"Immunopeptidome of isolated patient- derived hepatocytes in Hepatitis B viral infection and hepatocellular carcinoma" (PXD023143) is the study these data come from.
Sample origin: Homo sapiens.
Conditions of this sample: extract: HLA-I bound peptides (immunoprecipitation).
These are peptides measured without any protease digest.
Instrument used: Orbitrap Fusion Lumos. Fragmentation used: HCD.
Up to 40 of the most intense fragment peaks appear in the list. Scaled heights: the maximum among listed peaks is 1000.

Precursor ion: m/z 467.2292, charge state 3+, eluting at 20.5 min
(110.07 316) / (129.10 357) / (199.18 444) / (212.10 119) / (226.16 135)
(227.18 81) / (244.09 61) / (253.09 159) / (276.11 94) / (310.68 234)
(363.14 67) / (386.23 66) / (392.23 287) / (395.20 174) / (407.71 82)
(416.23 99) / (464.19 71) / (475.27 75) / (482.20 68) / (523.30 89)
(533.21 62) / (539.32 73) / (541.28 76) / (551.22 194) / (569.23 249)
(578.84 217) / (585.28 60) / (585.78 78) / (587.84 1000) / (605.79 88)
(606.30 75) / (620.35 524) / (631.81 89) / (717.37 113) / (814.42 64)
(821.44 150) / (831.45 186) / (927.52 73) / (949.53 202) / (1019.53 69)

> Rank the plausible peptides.
HDQTSPNPKYRG (99%)

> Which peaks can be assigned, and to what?
ion	m/z
immonium H	110.07
internal-PN	212.10
internal-PK	226.16
internal-DQ	244.09
b2	253.09
b5-H2O^2	276.11
y5^2	310.68
b3-H2O	363.14
y3	395.20
y7-NH3^2	407.71
y7^2	416.23
b4-H2O	464.19
b4	482.20
y4	523.30
b5-H2O	551.22
b5	569.23
y5	620.35
y11^2	631.81
y6-NH3	717.37
y7-NH3	814.42
y7	831.45
y9	1019.53

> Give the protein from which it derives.
Tricarboxylate transport protein, mitochondrial (SLC25A1, P53007), residues 152 to 163.

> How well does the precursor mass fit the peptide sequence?
Error in ppm: +1.2 (calculated m/z 467.2286).

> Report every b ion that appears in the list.
b2, b4 and b5.

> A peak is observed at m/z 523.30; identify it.
The peak at m/z 523.30 is the ion y4, which here means the last 4 residues (KYRG), charge 1+.